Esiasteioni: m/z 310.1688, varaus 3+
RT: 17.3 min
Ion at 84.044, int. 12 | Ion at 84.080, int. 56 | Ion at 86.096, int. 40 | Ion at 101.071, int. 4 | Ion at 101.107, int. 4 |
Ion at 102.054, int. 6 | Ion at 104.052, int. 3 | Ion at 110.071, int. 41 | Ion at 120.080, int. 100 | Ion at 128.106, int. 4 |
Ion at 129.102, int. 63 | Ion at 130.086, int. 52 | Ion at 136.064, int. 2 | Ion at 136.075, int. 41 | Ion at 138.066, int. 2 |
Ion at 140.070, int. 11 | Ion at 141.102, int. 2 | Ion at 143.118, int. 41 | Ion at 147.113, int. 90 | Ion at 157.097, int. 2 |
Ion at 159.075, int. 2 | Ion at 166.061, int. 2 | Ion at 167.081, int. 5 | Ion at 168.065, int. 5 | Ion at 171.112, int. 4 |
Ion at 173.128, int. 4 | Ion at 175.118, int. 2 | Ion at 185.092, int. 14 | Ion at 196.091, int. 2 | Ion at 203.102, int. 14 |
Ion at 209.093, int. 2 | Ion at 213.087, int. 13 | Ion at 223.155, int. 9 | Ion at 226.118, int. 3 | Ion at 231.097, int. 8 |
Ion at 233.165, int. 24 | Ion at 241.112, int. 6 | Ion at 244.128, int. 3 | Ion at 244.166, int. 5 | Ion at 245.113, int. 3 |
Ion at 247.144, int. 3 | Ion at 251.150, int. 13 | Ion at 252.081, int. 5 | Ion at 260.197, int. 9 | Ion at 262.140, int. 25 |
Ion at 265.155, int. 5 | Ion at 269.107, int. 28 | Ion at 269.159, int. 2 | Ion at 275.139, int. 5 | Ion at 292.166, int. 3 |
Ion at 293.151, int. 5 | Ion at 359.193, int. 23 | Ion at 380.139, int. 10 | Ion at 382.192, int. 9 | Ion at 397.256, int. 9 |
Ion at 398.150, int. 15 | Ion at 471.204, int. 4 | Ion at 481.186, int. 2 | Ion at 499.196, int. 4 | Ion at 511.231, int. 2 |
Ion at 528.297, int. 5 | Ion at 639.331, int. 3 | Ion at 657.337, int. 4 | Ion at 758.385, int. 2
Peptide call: AVTEMHLK
Match probability: 0.99
Other possibilities: none in contention
Mods: none
Molecular formula: C40H69N11O12S
Precursor mass error: -0.2 ppm
Intensity explained: 54%
Bonds covered: 6 of 7
Organism: Toxoplasma gondii
Measured neutral mass: 927.485 Da
Peak labels:
84.044: imm(E-H2O)
84.080: imm(K-NH3)
86.096: imm(L/I)
101.107: imm(K)
102.054: imm(E)
104.052: imm(M)
110.071: imm(H)
129.102: y_1-H2O
130.086: y_1-NH3
143.118: a_2
147.113: y_1
171.112: b_2
244.166: a_3
260.197: y_2
380.139: internal EMH-H2O
382.192: internal MHL
397.256: y_3
398.150: internal EMH
499.196: internal TEMH
511.231: internal EMHL
528.297: y_4
639.331: y_5-H2O
657.337: y_5
758.385: y_6

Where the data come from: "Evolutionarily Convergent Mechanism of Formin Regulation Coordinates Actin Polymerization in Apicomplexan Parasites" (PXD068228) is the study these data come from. Species: Toxoplasma gondii ME49. Sample details: strain: ME49; extract: in-gel tryptic digest. The enzyme used for digestion was trypsin. Spectra from Orbitrap Eclipse.